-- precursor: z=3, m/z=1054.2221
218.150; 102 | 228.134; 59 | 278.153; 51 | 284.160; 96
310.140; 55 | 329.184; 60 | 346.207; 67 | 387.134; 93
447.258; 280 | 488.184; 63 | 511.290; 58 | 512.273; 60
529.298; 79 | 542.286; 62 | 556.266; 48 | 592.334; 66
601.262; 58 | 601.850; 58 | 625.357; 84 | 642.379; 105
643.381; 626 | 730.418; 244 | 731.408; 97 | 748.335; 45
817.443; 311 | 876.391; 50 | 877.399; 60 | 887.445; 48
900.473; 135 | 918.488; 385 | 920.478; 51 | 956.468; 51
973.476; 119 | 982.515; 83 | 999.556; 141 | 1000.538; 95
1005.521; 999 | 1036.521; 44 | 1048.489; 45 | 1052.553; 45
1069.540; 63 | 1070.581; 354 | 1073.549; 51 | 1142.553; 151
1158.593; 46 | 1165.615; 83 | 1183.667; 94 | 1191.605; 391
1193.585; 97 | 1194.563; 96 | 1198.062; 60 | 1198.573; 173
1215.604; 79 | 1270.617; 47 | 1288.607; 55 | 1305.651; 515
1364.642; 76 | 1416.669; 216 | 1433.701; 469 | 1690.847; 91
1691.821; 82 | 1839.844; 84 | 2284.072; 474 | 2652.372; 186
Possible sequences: {"LSTLNISGNVAISSLGSIQNWSTSSPVTQAK": "99%"}
Molecular formula: C136H226N38O48
Mass error: +1.0 ppm
Backbone bonds with an ion: 18 of 30
Protein: Si:dkey-151j17.4 (lgals4, A0A0R4II06)
Position in protein: 1265-1295
Organism: Danio rerio
Neutral mass: 3159.644 Da
Residues whose order the peaks leave open: L1-N5, S7-N9, S13-L15, G16-I18, P26-V27, A30-K31
Explained peaks:
218.150  y2
346.207  y3
447.258  y4
643.381  y6
730.418  y7
817.443  y8
918.488  y9
1005.521  y10
1191.605  y11
1305.651  y12
1433.701  y13
1690.847  y16
529.298  b5
642.379  b6
900.473  b9
999.556  b10
1070.581  b11
1183.667  b12
329.184  y3-NH3
1288.607  y12-NH3
1416.669  y13-NH3
284.160  b3-H2O
511.290  b5-H2O
512.273  b5-NH3
625.357  b6-NH3
982.515  b10-NH3
1052.553  b11-H2O
228.134  int LN

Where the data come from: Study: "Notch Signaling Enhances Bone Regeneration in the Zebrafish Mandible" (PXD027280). Species of origin: Danio rerio. Sample details: material: regenerating mandible tissue. Protein digestion was performed with trypsin. The spectra were recorded on Q Exactive HF. Fragment peaks have been charge-reduced to 1+ wherever their charge could be determined.